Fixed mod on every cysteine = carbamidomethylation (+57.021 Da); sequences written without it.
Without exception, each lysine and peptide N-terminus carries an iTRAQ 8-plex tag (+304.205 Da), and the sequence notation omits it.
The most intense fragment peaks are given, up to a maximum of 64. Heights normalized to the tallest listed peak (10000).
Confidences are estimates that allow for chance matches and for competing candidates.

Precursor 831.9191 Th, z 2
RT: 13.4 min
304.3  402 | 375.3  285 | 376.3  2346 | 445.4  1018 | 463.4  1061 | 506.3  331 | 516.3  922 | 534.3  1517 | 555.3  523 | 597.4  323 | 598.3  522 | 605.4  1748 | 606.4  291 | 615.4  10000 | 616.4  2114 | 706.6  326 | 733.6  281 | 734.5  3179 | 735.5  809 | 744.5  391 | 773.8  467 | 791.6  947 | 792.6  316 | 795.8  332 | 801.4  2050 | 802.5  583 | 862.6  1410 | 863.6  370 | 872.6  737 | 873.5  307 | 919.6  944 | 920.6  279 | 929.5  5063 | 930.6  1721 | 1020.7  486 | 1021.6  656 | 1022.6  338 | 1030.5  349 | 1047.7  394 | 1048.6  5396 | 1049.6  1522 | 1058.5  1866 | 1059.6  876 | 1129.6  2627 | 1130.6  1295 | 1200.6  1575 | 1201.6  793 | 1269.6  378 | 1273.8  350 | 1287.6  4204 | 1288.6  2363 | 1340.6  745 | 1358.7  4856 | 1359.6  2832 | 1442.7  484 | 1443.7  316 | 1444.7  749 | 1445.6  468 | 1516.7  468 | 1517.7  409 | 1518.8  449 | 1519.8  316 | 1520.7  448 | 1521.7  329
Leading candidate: ASAAEGAGEPGASAGR
How sure: confident
Modified residues: only the fixed ones
Elemental formula: C60[13C]7H111N22[15N]O26
Error: -2.4 ppm
Cleavages seen: 10 of 15
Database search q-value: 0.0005
Protein match: WD repeat-containing protein 26 (Wdr26, A0A8L2Q1C0)
Location: 26-41
Neutral mass: 1661.824 Da
Interpreted peaks: y7 at 615.4, b9 at 1048.6, y11 at 929.5, y15 at 1287.6, b5 at 734.5, y13 at 1129.6, y15 M+1 at 1288.6, b1 at 376.3, y7 M+1 at 616.4, y9 at 801.4, y12 at 1058.5, b4 at 605.4, y11 M+1 at 930.6, y14 at 1200.6, b9 M+1 at 1049.6, b3 at 534.3, b7 at 862.6, y13 M+1 at 1130.6, b2 at 463.4, b2-H2O at 445.4, b6 at 791.6, b8 at 919.6, b3-H2O at 516.3, y12 M+1 at 1059.6, b5 M+1 at 735.5, y14 M+1 at 1201.6, y10 at 872.6, y9 M+1 at 802.5, y7-NH3 at 598.3, a9 at 1020.7, y8 at 744.5, y15-H2O at 1269.6, b7 M+1 at 863.6, b12 at 1273.8, b9-H2O at 1030.5, a3 at 506.3, a5 at 706.6, y7-H2O at 597.4, b6 M+1 at 792.6, y10 M+1 at 873.5, b4 M+1 at 606.4, b8 M+1 at 920.6

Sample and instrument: Source species: Rattus rattus. For digestion, trypsin was used. Instrument used: LTQ Orbitrap Velos. Fragmentation used: CID. Fragment m/z values are accurate only to about 0.5.